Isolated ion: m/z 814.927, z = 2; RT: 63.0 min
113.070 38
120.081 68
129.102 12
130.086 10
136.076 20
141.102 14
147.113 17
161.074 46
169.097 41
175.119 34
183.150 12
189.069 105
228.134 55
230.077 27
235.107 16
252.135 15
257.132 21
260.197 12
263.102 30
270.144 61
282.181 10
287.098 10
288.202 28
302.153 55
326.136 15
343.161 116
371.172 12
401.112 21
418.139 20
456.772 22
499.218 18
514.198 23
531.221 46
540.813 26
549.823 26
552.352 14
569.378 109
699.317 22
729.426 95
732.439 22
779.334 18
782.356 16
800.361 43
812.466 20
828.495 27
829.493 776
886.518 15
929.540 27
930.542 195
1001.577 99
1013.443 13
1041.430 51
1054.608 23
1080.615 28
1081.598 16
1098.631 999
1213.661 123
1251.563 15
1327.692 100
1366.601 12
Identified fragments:
136.076: Imm-Y
141.102: internal PA-28
161.074: a2
169.097: internal PA
175.119: y1
189.069: b2
228.134: internal IN
230.077: internal ND
252.135: internal PAT-18
270.144: internal PAT
282.181: internal PAI
288.202: y2
302.153: b3
343.161: internal IND
456.772: y8-18^2
514.198: b5-17
531.221: b5
540.813: y10-18^2
549.823: y10^2
552.352: y5-17
569.378: y5
699.317: b7
732.439: y6
782.356: b8-18
800.361: b8
812.466: y7-17
829.493: y7
930.542: y8
1001.577: y9
1080.615: y10-18
1081.598: y10-17
1098.631: y10
1213.661: y11
1327.692: y12
Peptide call: GMINDPATPYPAIIR
Confidence: confident
Mods: none
Molecular formula: C73H117N19O21S
Calculated mass: 1627.8392 Da
Intensity explained: 84%
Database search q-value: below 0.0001
Protein: Glycoside hydrolase/deacetylase (SMACR_05361, A0A8S8ZJC7)
Protein positions: 191-205
Taxon: Sordaria macrospora
Residues whose order the peaks leave open: G1-M2, P11-I13
Likely also present: FDASYDRGEPLNFTVGQGQVIK (3+), giving y1 147.113, y2 260.197, b2 263.102, y7 729.426, y8 828.495, y9 929.540, b9 1041.430, b11 1251.563

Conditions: Sample source (organism): Sordaria macrospora. Recorded for this sample: strain: R19027 (wild type); genotype: wild type; genome: PRJNA391581; material: mycelium; time: 7 days; medium: BMM liquid medium; method: trypsin digestion, pH 8. The sample was digested using trypsin.